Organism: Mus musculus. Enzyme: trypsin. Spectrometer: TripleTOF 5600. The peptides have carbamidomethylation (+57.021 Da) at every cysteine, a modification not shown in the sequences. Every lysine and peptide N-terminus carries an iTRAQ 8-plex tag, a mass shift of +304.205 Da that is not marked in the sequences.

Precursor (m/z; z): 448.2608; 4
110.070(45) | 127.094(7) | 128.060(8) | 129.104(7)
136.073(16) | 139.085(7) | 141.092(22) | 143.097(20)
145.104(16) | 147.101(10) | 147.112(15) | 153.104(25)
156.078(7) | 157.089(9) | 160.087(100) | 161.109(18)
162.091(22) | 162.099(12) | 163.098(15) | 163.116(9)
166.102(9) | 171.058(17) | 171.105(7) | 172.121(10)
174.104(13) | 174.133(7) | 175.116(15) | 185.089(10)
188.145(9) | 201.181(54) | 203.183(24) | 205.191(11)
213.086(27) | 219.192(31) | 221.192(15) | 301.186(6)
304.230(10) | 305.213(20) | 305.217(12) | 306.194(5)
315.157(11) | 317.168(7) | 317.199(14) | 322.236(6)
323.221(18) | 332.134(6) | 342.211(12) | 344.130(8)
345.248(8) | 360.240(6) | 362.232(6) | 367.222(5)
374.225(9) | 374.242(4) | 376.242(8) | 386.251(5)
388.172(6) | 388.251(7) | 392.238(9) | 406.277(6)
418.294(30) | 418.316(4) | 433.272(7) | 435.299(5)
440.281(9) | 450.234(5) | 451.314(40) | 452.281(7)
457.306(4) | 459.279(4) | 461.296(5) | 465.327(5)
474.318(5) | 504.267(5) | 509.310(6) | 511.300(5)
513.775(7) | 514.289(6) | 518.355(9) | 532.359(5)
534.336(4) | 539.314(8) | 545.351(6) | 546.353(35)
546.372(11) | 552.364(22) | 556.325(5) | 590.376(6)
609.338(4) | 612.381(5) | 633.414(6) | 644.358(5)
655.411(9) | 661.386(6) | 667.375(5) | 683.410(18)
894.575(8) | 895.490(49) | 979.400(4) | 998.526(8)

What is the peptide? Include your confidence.
LQHPDMLVTK
P(correct): 90%

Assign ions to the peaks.
y1 = 451.31; y2 = 552.36; b1 = 418.29; b2 = 546.35; b3 = 683.41; b3²⁺ = 342.21; b5 = 895.49; a2 = 518.36; a3 = 655.41; immonium H = 110.07; tag ion = 305.21

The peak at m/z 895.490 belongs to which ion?
The peak at m/z 895.490 is the ion b5, which here means the first 5 residues (LQHPD), charge 1+.